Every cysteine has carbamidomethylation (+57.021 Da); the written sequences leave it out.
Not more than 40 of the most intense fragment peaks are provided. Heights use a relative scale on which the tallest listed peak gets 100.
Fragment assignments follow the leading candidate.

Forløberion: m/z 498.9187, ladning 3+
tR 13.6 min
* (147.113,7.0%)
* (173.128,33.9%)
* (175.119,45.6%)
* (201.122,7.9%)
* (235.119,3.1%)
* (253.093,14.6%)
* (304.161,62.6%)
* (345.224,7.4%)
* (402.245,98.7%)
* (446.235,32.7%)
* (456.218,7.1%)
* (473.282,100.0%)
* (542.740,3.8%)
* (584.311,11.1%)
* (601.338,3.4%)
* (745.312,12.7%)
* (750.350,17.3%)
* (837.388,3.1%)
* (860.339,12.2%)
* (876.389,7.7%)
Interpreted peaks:
mz,ion
175.119,y1
345.224,y3
402.245,y4
473.282,y5
584.311,y6-NH3
601.338,y6
750.350,b8
837.388,b9
876.389,b10-H2O
Match: VNVHGGGESGQAGAVR (0.90)
Mods: none | Formula: C60H99N23O22 | Precursor mass error: +0.5 ppm | Share of listed intensity explained: 60% | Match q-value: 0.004 | Order not shown by the fragments: V1-E8, A14-V15

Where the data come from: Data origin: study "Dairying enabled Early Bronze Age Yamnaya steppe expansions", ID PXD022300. Experimental condition: organism: Homo sapiens; material: dental calculus (ancient). The digest was prepared with trypsin. Tandem mass spectra were obtained on Q Exactive HF.